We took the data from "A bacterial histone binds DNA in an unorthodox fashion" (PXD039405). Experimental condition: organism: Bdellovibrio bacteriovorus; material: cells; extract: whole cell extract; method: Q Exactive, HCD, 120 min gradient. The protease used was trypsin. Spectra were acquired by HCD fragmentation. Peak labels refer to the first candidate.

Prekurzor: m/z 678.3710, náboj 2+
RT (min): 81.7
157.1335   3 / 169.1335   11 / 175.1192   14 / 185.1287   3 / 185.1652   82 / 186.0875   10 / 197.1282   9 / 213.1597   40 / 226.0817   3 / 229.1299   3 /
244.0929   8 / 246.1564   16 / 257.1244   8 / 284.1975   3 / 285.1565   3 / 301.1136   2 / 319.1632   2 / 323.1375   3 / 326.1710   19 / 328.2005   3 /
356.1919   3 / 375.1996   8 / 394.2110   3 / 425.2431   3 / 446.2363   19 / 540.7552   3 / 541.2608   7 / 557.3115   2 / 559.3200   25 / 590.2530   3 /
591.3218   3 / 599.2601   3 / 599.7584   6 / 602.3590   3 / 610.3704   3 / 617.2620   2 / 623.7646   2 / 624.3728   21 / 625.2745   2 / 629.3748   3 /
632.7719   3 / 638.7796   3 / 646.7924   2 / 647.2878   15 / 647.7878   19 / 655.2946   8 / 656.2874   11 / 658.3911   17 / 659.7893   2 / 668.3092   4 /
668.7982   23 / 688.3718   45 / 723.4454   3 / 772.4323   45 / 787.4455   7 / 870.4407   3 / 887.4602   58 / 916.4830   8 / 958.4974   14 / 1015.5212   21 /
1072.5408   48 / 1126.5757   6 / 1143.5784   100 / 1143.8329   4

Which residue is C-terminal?
R, that is, arginine.

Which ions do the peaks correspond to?
175.1192 y1, 246.1564 y2, 375.1996 y3, 446.2363 y4, 559.3200 y5, 658.3911 y6, 772.4323 y7, 887.4602 y8, 958.4974 y9, 1015.5212 y10, 1072.5408 y11, 1143.5784 y12, 213.1597 b2, 284.1975 b3, 229.1299 y2-NH3, 870.4407 y8-NH3, 185.1652 a2, 157.1335 int(IA-CO), 185.1287 int(IA), 186.0875 int(AGG), 244.0929 int(GAN[+0.9840]), 257.1244 int(AGGA), 301.1136 int(AN[+0.9840]N)

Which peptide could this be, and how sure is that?
VIAGGAN[+0.9840]NVLAEAR
Match confidence: 0.98
Could also be: none

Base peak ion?
The signal at m/z 1143.5784 corresponds to y12, namely the last 12 residues (AGGANNVLAEAR), charge 1+.

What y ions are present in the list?
y1, y2, y3, y4, y5, y6, y7, y8, y9, y10, y11 and y12.

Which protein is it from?
Leucine dehydrogenase (AZI87_12035, A0A161PS27, Bdellovibrio bacteriovorus), residues 261 to 274; number of other genes with the same peptide: 2.